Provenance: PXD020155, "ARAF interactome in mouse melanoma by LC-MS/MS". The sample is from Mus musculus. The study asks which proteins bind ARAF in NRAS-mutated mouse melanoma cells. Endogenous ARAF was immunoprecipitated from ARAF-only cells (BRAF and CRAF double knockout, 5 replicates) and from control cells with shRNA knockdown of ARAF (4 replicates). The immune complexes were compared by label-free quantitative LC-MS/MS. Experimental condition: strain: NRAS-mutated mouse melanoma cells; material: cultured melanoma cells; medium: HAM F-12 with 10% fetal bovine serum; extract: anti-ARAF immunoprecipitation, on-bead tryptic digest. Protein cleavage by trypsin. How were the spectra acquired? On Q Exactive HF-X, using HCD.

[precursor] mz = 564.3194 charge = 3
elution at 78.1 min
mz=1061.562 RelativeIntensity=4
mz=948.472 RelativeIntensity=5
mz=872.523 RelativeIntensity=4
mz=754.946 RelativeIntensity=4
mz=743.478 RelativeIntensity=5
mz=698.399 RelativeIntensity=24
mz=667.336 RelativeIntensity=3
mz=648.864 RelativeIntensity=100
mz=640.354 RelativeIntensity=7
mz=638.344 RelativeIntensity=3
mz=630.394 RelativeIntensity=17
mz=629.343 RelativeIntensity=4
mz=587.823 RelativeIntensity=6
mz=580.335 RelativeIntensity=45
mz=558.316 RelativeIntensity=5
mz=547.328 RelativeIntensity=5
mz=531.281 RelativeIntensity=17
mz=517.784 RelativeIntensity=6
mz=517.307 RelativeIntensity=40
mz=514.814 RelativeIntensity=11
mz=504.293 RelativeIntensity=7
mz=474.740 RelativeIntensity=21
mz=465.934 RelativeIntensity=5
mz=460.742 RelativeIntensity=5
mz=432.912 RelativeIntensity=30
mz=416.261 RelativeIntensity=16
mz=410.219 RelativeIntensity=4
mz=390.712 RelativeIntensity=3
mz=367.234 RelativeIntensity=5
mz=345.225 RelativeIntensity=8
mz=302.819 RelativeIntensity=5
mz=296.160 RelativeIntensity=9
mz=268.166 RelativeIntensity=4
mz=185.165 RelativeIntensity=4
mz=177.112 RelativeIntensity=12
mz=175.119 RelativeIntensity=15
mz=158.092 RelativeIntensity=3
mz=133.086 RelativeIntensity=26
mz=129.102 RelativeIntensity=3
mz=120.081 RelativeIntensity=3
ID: [Gln->pyro-Glu]-QALVHMRELLTAAVR 0.99
Modified residues: cyclisation to pyroglutamate on the N-terminus; Theoretical neutral mass: 1689.9348 Da; Share of listed intensity explained: 77%; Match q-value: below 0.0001; Protein: HECT domain E3 ubiquitin protein ligase 4 (Hectd4, E9Q2E4); Position in protein: 1620-1634; Measured neutral mass: 1689.936 Da; Order not fixed by the main ion series: Q1-A2, A13-V14
Peak annotations: 175.119 y1 +R | 345.225 y3 +AV | 416.261 y4 +A | 517.307 y5 +T | 630.394 y6 +L | 743.478 y7 +L | 872.523 y8 +E | 514.814 y9^2 +R | 580.335 y10^2 +M | 648.864 y11^2 +H | 698.399 y12^2 +V | 465.934 y12^3 | 754.946 y13^2 +L | 296.160 b3 +[Gln->pyro-Glu]-QAL | 410.219 b7^2 | 948.472 b8 +E | 474.740 b8^2 | 1061.562 b9 +L | 531.281 b9^2 | 587.823 b10^2 +L | 638.344 b11^2 +T | 158.092 y1-NH3 | 640.354 y11-NH3^2 | 629.343 b11-H2O^2 | 268.166 a3 | 558.316 p-H2O^3